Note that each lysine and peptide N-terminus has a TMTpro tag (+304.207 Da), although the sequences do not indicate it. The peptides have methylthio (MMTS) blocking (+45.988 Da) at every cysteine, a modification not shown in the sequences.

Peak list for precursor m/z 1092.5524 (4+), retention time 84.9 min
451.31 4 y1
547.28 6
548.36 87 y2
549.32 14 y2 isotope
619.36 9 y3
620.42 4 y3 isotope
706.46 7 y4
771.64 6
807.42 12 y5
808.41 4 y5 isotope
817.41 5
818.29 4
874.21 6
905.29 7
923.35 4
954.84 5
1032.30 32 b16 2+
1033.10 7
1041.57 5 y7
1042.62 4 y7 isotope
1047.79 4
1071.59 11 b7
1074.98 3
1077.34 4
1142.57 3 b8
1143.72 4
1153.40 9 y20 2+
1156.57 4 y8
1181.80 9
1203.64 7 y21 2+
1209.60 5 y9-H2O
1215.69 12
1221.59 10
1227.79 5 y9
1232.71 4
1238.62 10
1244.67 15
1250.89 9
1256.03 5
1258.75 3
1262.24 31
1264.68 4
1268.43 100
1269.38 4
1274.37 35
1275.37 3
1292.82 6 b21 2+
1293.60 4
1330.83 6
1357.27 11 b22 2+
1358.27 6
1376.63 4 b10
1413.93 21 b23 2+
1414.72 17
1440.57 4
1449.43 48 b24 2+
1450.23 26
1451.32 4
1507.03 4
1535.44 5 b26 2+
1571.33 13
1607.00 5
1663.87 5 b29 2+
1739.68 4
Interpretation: AQPLEDLASFQELSQTPGHTEELAN[+0.9840]GAADSFTSAPK [highly likely, 90%]
Mods: deamidation on N25
Molecular formula: C178[13C]14H298N44[15N]4O67
Mass error: +1.5 ppm
Bond coverage: 18 of 35
Organism: Homo sapiens
Measured neutral mass: 4366.180 Da
Residues whose order the peaks leave open: A1-L7, S9-F10, Q11-Q15, P17-E21, N25-G26, S30-F31

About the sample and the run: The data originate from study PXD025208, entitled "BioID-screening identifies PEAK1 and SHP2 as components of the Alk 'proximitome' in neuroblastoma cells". Source species: Homo sapiens. Experimental condition: strain: neuroblastoma cell line expressing inducible ALK-BirA*; material: cells; extract: streptavidin pull-down of biotinylated proteins. Enzyme used for proteolysis: trypsin. Instrument = Orbitrap Fusion Lumos; fragmentation = CID. Fragment m/z values are accurate only to about 0.5.